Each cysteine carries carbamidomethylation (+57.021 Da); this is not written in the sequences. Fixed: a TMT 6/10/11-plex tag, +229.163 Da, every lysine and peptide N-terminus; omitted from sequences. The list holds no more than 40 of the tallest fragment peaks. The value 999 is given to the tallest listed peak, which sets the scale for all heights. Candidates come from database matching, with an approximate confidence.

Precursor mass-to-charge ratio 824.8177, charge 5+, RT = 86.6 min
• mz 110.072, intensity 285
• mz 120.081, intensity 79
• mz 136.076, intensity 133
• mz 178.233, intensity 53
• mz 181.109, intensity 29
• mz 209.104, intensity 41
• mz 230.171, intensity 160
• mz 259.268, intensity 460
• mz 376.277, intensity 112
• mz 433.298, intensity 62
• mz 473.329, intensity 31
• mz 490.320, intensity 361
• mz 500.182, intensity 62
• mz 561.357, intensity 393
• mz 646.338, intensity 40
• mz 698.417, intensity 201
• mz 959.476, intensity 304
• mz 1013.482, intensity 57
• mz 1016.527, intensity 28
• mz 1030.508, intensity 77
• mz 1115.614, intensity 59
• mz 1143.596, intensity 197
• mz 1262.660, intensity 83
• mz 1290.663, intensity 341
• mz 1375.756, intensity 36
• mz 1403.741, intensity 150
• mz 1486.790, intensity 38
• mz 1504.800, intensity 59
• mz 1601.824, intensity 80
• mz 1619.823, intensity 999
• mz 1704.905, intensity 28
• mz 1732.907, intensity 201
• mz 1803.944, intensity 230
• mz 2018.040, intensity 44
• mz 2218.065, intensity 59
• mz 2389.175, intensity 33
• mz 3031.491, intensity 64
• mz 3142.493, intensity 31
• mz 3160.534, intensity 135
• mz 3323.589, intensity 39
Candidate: ESNRQDALFITDLAVN[Deamidated]EENEERLNEYVHAGGK
Match confidence: about even
Runners-up: ESNRQDALFITDLAVNEENEERLN[Deamidated]EYVHAGGK - less likely; ESNRQDALFITDLAVNEEN[Deamidated]EERLNEYVHAGGK - less likely
Measured neutral mass: 4119.052 Da
Explained peaks (top candidate):
110.07: immonium H
120.08: immonium F
136.08: immonium Y
181.11: HA-CO internal
209.10: HA internal
230.17: tag ion
376.28: y1
433.30: y2
490.32: y3
561.36: y4
698.42: y5
959.48: b6
1013.48: b7-NH3
1030.51: b7
1143.60: b8
1290.66: b9
1375.76: a10
1403.74: b10
1486.79: b11-H2O
1504.80: b11
1601.82: b12-H2O
1619.82: b12
1704.91: a13
1732.91: b13
1803.94: b14
2018.04: b16
2218.07: y17
3031.49: b24
3142.49: b25-H2O
3160.53: b25
3323.59: b26

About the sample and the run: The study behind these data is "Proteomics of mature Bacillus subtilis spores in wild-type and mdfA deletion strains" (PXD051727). organism=Bacillus subtilis PY79. Experimental condition: strain: PY79; material: mature spores; extract: high pH reversed-phase peptide fraction; fraction: 2. Proteins were cut into peptides with trypsin. Instrument for these spectra: Orbitrap Fusion.